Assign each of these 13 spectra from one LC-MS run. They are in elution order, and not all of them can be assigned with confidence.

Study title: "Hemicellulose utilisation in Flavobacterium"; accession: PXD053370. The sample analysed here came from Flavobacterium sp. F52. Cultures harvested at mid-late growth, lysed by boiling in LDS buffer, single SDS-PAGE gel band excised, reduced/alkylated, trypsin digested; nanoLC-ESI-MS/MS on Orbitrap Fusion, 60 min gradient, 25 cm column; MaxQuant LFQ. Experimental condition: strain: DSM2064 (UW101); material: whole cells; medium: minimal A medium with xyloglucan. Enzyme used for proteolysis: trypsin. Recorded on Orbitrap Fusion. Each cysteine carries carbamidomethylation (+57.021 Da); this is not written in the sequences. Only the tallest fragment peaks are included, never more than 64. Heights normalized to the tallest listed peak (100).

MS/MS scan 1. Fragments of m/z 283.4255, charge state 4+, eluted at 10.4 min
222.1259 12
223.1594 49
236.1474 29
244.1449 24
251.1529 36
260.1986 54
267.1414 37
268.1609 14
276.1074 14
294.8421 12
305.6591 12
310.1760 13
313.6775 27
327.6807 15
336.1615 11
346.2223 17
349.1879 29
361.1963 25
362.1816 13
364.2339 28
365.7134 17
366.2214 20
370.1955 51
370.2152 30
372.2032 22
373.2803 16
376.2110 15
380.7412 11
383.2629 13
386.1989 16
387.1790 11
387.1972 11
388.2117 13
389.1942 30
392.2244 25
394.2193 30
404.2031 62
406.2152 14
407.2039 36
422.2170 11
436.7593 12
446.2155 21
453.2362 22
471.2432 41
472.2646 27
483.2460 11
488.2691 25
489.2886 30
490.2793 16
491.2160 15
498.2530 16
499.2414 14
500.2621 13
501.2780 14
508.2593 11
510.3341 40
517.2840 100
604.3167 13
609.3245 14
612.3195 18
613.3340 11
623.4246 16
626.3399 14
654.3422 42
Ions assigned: 260.1986 [y2 +IK], 373.2803 [y3 +I], 510.3341 [y4 +H], 623.4246 [y5 +L], 380.7412 [y6++ +H], 508.2593 [b4], 604.3167 [b5-NH3]
Ranked matches:
  NKQHLHIIK: 0.90
PTMs: none; Calculated mass: 1129.6720 Da; Precursor mass error: +0.8 ppm; Measured neutral mass: 1129.673 Da

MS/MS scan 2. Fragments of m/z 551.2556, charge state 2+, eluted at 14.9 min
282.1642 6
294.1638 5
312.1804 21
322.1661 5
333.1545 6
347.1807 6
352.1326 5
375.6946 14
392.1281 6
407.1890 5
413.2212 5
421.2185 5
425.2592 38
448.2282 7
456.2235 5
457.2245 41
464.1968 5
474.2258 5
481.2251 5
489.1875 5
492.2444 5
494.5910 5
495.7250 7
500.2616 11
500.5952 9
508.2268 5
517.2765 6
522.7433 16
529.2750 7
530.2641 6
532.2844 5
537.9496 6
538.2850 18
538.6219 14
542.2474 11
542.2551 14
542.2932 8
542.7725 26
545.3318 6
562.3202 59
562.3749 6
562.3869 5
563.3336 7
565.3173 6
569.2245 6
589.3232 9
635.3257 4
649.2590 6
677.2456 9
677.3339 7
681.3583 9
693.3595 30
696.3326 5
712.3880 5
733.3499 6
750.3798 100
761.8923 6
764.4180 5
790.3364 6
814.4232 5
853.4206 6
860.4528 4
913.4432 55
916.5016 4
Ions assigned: 312.1804 [y2 +HR], 425.2592 [y3 +I], 562.3202 [y4 +H], 693.3595 [y5 +M], 347.1807 [y5++], 750.3798 [y6 +G], 375.6946 [y6++], 913.4432 [y7 +Y], 457.2245 [y7++], 522.7433 [y8++ +M], 352.1326 [b3 +GMY], 677.2456 [b6 +GMH], 790.3364 [b7 +I], 464.1968 [b8++ +H], 294.1638 [y2-H2O], 733.3499 [y6-NH3], 649.2590 [a6], 542.2551 [prec-H2O++], 489.1875 [internal YGMH]
Ranked matches:
  GMYGMHIHR: 0.99
PTMs: none; Calculated mass: 1100.5008 Da; Precursor mass error: -3.8 ppm; Measured neutral mass: 1100.497 Da

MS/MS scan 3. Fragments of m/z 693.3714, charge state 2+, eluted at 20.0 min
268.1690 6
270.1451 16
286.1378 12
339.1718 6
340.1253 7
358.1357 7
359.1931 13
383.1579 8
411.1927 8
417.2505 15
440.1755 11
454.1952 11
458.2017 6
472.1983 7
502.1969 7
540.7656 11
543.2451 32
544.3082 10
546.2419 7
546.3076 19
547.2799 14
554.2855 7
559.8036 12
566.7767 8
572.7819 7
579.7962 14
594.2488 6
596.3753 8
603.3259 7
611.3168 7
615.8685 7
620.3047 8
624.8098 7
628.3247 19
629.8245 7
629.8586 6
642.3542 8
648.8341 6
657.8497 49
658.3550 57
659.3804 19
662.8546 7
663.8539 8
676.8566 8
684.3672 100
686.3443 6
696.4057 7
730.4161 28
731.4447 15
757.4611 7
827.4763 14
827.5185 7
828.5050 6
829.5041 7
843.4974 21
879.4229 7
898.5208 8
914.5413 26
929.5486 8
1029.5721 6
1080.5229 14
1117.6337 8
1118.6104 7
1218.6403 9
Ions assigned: 417.2505 [y3 +NKR], 659.3804 [y5 +EL], 730.4161 [y6 +A], 843.4974 [y7 +L], 543.2451 [b5], 642.3542 [y5-NH3], 411.1927 [b4-NH3], 684.3672 [prec-H2O++]
Ranked matches:
  QNGKDLAELNKR: 0.90
PTMs: none; Calculated mass: 1384.7423 Da; Precursor mass error: -10.1 ppm; Measured neutral mass: 1384.728 Da

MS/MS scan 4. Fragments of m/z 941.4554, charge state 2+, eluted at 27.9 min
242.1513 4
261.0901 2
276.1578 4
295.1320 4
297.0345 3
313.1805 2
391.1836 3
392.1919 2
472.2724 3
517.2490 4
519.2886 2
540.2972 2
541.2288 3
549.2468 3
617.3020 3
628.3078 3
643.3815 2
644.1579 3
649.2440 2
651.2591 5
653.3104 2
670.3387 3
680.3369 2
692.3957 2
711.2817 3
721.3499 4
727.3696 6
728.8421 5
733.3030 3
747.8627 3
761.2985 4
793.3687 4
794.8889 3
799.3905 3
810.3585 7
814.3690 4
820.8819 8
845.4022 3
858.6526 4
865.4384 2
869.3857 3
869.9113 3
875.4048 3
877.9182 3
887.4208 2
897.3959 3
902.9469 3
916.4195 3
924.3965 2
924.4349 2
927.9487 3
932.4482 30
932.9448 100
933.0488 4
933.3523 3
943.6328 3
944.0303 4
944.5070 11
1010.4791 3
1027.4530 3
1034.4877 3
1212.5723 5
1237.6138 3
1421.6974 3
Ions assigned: 276.1578 [y2 +EK], 391.1836 [y3 +D], 549.2468 [y5 +SA], 1027.4530 [y9], 1212.5723 [y11 +GK], 820.8819 [y15++], 242.1513 [b2 +QI], 670.3387 [b6], 727.3696 [b7 +G], 653.3104 [b6-NH3], 794.8889 [b15-H2O++], 932.4482 [prec-H2O++], 932.9448 [prec-NH3++]
Ranked matches:
  QIAEDLGKLDSYSADEK: 0.90
PTMs: none; Calculated mass: 1880.9004 Da; Precursor mass error: -2.2 ppm; Measured neutral mass: 1880.896 Da

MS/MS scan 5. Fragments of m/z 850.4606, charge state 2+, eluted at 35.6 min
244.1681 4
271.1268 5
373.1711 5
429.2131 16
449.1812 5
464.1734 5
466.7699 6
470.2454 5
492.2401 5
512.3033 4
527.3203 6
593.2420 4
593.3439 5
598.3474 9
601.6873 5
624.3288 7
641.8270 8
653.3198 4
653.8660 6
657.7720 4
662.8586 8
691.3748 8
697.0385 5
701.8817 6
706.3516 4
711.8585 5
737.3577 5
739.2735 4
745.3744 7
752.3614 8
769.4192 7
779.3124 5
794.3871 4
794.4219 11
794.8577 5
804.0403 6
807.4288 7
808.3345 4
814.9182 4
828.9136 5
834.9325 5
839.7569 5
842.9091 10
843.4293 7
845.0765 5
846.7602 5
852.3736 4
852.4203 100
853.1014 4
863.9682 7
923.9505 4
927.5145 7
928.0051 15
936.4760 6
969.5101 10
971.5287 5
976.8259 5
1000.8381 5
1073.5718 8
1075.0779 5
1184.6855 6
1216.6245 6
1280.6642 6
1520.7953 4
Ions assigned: 1184.6855 [y11], 429.2131 [b3 +IWE]
Ranked matches:
  IWESPELSAELGLKK: 0.40
  IWESPELSAEIGLKK: 0.20
Measured neutral mass: 1698.907 Da

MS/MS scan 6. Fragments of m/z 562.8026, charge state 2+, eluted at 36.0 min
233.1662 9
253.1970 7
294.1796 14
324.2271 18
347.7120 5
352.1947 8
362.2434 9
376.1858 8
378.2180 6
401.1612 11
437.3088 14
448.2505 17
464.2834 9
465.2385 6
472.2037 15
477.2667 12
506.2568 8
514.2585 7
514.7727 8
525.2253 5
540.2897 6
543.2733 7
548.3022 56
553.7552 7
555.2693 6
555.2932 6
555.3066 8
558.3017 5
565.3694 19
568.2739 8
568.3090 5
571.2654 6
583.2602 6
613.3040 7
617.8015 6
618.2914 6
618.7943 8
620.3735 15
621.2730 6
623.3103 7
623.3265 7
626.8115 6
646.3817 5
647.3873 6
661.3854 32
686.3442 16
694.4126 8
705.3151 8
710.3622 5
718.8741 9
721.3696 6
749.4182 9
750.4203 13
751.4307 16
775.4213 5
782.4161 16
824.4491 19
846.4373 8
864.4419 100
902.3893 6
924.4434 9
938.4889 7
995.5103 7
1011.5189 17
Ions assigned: 294.1796 [y2 +FK], 464.2834 [y4 +AV], 620.3735 [y6 +GV], 749.4182 [y7 +E], 864.4419 [y8 +D], 1011.5189 [y9 +F], 506.2568 [y9++], 376.1858 [b3 +LFD], 846.4373 [y8-H2O], 233.1662 [a2]
Ranked matches:
  LFDEGVAVFK: 0.99
PTMs: none; Calculated mass: 1123.5914 Da; Precursor mass error: -0.6 ppm; Measured neutral mass: 1123.591 Da

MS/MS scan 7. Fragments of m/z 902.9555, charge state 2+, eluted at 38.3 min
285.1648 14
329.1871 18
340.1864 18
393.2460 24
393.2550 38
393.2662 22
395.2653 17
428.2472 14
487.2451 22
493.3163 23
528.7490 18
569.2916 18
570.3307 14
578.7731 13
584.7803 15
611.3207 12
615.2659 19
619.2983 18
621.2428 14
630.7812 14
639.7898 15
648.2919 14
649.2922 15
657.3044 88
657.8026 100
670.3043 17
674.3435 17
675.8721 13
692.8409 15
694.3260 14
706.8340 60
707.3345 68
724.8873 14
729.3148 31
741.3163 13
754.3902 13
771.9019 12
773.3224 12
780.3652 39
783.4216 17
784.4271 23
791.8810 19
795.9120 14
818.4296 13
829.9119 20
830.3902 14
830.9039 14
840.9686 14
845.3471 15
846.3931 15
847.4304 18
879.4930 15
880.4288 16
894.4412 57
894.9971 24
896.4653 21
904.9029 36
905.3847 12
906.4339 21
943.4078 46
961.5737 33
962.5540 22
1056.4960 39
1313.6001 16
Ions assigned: 393.2460 [y3 +FVK], 961.5737 [y8], 729.3148 [b6], 943.4078 [b8 +DV], 1056.4960 [b9 +L], 528.7490 [b9++], 1313.6001 [b11 +QE], 657.3044 [b11++], 706.8340 [b12++ +V], 780.3652 [b13++ +F], 829.9119 [b14++ +V], 648.2919 [b11-H2O++], 894.4412 [prec-NH3++], 657.8026 [b11++ iso1], 707.3345 [b12++ iso1]
Ranked matches:
  NREEAEDVLQEVFVK: 0.99
PTMs: none; Calculated mass: 1803.9003 Da; Precursor mass error: -2.1 ppm; Measured neutral mass: 1803.896 Da

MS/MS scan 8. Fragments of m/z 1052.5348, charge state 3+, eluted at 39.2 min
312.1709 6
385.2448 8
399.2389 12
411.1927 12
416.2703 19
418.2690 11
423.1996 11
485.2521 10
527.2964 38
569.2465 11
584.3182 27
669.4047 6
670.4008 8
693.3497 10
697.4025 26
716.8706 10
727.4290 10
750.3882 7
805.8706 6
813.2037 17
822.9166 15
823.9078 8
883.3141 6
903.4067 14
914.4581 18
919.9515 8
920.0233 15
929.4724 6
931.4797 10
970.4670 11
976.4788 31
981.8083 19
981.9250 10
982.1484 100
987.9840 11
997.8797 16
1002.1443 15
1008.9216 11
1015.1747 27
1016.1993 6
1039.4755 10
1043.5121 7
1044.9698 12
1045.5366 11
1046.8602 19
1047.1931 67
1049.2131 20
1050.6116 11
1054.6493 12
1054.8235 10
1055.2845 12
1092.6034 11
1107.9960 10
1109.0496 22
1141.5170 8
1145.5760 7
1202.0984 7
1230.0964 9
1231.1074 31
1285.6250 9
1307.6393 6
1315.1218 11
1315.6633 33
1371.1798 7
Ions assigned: 1092.6034 [y9], 716.8706 [y12++ +NPE], 822.9166 [y14++ +PD], 987.9840 [y17++ +DSK], 1109.0496 [y19++ +EI], 1230.0964 [y22++ +GNA], 399.2389 [b3 +LVW], 527.2964 [b4 +Q], 584.3182 [b5 +G], 697.4025 [b6 +I], 669.4047 [a6], 1046.8602 [prec-NH3+++], 485.2521 [internal WQGI], 1047.1931 [prec-NH3+++ iso1]
Ranked matches:
  LVWQGIGNAEIDSKPDNPEEFINNSIKK: 0.90
PTMs: none; Calculated mass: 3154.5935 Da; Precursor mass error: -3.5 ppm; Measured neutral mass: 3154.583 Da

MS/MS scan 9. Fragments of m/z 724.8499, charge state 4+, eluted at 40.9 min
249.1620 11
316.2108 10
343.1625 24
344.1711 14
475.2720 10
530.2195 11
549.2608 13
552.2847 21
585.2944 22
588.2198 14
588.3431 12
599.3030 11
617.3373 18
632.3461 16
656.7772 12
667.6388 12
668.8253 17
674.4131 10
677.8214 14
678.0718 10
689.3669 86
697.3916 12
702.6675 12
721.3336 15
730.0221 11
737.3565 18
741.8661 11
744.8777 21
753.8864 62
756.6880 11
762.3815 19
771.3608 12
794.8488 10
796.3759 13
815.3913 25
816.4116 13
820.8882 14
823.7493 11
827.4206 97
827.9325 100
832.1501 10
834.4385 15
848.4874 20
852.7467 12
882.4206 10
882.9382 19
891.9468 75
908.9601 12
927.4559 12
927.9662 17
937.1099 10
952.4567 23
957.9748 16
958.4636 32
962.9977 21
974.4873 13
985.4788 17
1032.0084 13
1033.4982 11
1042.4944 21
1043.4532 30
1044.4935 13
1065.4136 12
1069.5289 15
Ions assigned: 588.3431 [y5], 848.4874 [y7 +LF], 617.3373 [y10++ +TFH], 689.3669 [y12++ +GS], 753.8864 [y13++ +E], 827.4206 [y14++ +F], 891.9468 [y15++ +E], 927.4559 [y16++ +A], 771.3608 [y21+++], 343.1625 [b4], 585.2944 [b6 +LE], 1043.4532 [b11], 744.8777 [y13-H2O++], 882.9382 [y15-H2O++], 1033.4982 [y18-NH3++], 796.3759 [b9-H2O]
Ranked matches:
  AGDVLESAANDAEFEGSTFHLFGDIKR: 0.90
PTMs: none; Calculated mass: 2895.3675 Da; Precursor mass error: +1.0 ppm; Measured neutral mass: 2895.370 Da

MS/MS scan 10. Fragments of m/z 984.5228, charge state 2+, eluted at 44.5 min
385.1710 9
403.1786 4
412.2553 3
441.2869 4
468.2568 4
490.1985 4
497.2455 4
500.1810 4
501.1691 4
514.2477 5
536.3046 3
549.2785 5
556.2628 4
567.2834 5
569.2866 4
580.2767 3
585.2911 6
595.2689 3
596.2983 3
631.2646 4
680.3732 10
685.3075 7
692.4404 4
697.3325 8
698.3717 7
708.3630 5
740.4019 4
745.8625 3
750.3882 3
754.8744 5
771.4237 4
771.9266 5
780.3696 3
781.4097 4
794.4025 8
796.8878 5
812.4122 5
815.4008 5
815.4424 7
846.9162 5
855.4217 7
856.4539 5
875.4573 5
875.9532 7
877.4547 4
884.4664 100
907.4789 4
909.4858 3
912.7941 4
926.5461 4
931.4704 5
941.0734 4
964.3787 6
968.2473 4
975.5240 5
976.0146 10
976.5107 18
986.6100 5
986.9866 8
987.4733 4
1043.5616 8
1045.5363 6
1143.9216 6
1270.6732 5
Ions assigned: 815.4424 [y7], 1043.5616 [y9 +ID], 1270.6732 [y11 +NL], 771.4237 [y14++ +SAI], 884.4664 [y16++ +PE], 514.2477 [b5], 585.2911 [b6 +A], 698.3717 [b7 +I], 812.4122 [b8 +N], 875.4573 [y16-H2O++], 875.9532 [y16-NH3++], 567.2834 [b6-H2O], 680.3732 [b7-H2O], 794.4025 [b8-H2O], 907.4789 [b9-H2O], 796.8878 [b15-NH3++], 975.5240 [prec-H2O++], 976.0146 [prec-NH3++], 385.1710 [internal PESA], 412.2553 [internal AINL], 771.9266 [y14++ iso1], 976.5107 [prec-NH3++ iso1]
Ranked matches:
  SLPESAINLIDHTMSVLK: 0.90
PTMs: none; Calculated mass: 1967.0398 Da; Precursor mass error: -4.4 ppm; Measured neutral mass: 1967.031 Da

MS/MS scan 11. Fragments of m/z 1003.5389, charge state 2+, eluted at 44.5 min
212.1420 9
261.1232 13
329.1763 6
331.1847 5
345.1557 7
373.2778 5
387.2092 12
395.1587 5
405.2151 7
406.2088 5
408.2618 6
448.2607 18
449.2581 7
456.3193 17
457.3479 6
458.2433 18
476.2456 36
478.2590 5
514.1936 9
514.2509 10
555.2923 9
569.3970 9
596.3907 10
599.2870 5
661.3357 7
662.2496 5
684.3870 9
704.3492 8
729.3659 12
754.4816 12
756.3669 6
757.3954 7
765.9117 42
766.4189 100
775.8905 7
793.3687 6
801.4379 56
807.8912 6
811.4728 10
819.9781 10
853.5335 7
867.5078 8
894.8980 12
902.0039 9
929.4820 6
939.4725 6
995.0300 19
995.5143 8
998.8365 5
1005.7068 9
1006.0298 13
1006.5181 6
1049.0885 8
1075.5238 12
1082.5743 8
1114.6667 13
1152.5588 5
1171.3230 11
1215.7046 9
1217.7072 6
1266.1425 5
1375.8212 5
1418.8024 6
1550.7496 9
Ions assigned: 456.3193 [y4], 569.3970 [y5 +L], 754.4816 [y7 +AN], 853.5335 [y8 +V], 1114.6667 [y10 +NF], 1215.7046 [y11 +T], 765.9117 [y14++ +PSM], 801.4379 [y15++ +A], 405.2151 [b4], 476.2456 [b5 +A], 1550.7496 [b15], 757.3954 [y14-NH3++], 387.2092 [b4-H2O], 458.2433 [b5-H2O], 555.2923 [b6-H2O], 995.0300 [prec-NH3++]
Ranked matches:
  FGSIAPSMTNFVANLPLVK: 0.90
PTMs: none; Calculated mass: 2005.0707 Da; Precursor mass error: -3.7 ppm; Measured neutral mass: 2005.063 Da

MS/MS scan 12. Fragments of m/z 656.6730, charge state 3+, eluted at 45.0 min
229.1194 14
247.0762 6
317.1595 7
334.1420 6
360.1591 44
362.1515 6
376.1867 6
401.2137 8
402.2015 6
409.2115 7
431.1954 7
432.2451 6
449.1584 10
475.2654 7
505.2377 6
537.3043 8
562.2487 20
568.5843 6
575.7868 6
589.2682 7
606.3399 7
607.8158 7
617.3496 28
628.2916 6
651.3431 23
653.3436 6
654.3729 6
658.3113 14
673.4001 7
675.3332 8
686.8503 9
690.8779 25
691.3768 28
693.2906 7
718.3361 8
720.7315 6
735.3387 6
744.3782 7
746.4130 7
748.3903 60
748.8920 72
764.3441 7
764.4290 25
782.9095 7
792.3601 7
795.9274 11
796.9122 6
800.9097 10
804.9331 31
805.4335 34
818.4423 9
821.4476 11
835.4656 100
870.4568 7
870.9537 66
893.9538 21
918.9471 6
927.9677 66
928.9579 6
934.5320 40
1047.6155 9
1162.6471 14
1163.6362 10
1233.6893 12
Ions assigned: 409.2115 [y3 +FDK], 537.3043 [y4 +K], 651.3431 [y5 +N], 764.4290 [y6 +L], 835.4656 [y7 +A], 934.5320 [y8 +V], 1047.6155 [y9 +L], 1162.6471 [y10 +D], 1233.6893 [y11 +A], 617.3496 [y11++], 690.8779 [y12++ +F], 748.3903 [y13++ +D], 804.9331 [y14++ +L], 870.4568 [y15++ +M], 927.9677 [y16++ +D], 229.1194 [b2 +ID], 360.1591 [b3 +M], 735.3387 [b6 +LDF], 746.4130 [y6-H2O], 818.4423 [y7-NH3], 795.9274 [y14-H2O++], 247.0762 [internal DM], 334.1420 [internal DFA], 376.1867 [internal LDF], 505.2377 [internal NKFD], 691.3768 [y12++ iso1], 748.8920 [y13++ iso1], 805.4335 [y14++ iso1]
Ranked matches:
  IDMLDFADLVALNKFDK: 0.99
PTMs: none; Calculated mass: 1967.0074 Da; Precursor mass error: -5.2 ppm; Measured neutral mass: 1966.997 Da

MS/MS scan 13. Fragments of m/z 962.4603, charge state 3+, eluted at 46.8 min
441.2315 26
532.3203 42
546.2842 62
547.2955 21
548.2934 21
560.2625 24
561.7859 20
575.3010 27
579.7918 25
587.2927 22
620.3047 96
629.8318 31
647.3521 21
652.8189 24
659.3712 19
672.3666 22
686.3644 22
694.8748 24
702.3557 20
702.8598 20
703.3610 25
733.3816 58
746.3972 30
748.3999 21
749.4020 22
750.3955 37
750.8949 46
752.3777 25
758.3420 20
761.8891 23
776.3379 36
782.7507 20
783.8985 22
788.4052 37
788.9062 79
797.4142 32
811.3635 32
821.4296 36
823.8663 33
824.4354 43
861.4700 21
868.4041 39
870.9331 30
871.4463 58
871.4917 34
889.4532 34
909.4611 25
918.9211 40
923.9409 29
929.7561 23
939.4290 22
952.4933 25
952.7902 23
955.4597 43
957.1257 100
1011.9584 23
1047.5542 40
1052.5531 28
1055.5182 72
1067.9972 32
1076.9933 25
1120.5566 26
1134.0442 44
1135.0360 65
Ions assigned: 620.3047 [y5], 733.3816 [y6 +L], 629.8318 [b11++], 686.3644 [b12++ +I], 750.3955 [b13++ +Q], 889.4532 [b15++ +FM], 1076.9933 [b18++ +MDE], 1067.9972 [b18-H2O++], 750.8949 [b13++ iso1]
Ranked matches:
  FKRPDELAAETIQFMMDELPNFDK: 0.90
PTMs: none; Calculated mass: 2884.3776 Da; Precursor mass error: -6.4 ppm; Measured neutral mass: 2884.359 Da